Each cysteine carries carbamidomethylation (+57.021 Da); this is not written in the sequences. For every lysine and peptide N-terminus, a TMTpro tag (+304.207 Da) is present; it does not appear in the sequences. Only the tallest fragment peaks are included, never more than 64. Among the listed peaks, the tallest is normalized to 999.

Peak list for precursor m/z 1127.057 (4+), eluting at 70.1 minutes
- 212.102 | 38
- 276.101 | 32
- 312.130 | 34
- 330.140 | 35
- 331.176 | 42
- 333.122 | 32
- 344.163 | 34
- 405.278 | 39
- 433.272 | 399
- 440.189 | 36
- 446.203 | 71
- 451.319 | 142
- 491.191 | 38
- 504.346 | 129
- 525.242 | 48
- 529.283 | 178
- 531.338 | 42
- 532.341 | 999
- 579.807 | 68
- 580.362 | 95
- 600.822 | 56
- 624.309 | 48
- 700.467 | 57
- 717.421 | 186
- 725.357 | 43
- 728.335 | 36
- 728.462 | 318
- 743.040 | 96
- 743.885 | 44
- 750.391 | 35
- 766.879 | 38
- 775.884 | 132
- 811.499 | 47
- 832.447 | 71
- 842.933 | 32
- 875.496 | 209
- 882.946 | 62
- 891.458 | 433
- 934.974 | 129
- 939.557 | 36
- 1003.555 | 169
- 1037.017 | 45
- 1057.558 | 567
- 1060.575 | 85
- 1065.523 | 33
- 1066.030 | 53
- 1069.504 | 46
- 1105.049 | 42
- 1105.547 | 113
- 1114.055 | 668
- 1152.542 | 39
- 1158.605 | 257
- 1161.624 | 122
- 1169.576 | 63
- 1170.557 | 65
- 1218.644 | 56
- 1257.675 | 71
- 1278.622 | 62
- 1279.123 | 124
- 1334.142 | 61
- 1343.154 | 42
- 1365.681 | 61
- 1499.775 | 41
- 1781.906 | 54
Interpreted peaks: y1 +K 451.319 | y2 +E 580.362 | y3 +H 717.421 | y4 +D 832.447 | y6 +PQ 1057.558 | y6^2+ 529.283 | y7 +T 1158.605 | y7^2+ 579.807 | y8 +V 1257.675 | y10 +NQ 1499.775 | y10^2+ 750.391 | y12^2+ +GQ 842.933 | y13 +P 1781.906 | y13^2+ 891.458 | y14^2+ +S 934.974 | y16^2+ +GF 1037.017 | y17^2+ +G 1065.523 | y18^2+ +P 1114.055 | y18^3+ 743.040 | y22^2+ 1278.622 | b1 +Q 433.272 | b2 +V 532.341 | b4 +PV 728.462 | b5 +M[Oxidation] 875.496 | b6 +Q 1003.555 | b7 +G 1060.575 | b8 +T 1161.624 | b9 +G 1218.644 | b10 +M[Oxidation] 1365.681 | y13-NH3^2+ 882.946 | y18-H2O^2+ 1105.049 | y18-NH3^2+ 1105.547 | y19-NH3^2+ 1169.576 | y23-NH3^2+ 1334.142 | b5-CH4SO 811.499 | b6-CH4SO 939.557 | a1 405.278 | a2 504.346 | a4 700.467 | int(PGG) 212.102 | int(M[Oxidation]Q) 276.101 | int(QGGS) 330.140 | int(M[Oxidation]QG) 333.122 | int(PVM[Oxidation]) 344.163 | int(PGGFS) 446.203 | int(PGQNQ) 525.242 | int(PGQNQV) 624.309 | y17^2+ isotope 1066.030 | y22^2+ isotope 1279.123
Proposed sequence: QVPVM[Oxidation]QGTGM[Oxidation]QGASIQGGSQPGGFSPGQNQVTPQDHEK
Match probability: 99%
Alternative assignments: n/a
PTMs: oxidation on M5 and oxidation on M10
Explained intensity: 90%
Cleavages seen: 24 of 37
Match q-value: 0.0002
From protein: Cleavage stimulation factor subunit 2 (CSTF2, P33240)
Protein positions: 500-537
Order taken from the database: P3-V4, Q11-Q16, G17-Q20, G23-F24, G27-Q28, N29-Q30, P33-Q34

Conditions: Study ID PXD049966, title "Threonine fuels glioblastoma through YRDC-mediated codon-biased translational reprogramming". The material is from Homo sapiens. Proteins were proteolysed with trypsin. Instrument: Orbitrap Fusion Lumos; fragmentation: HCD.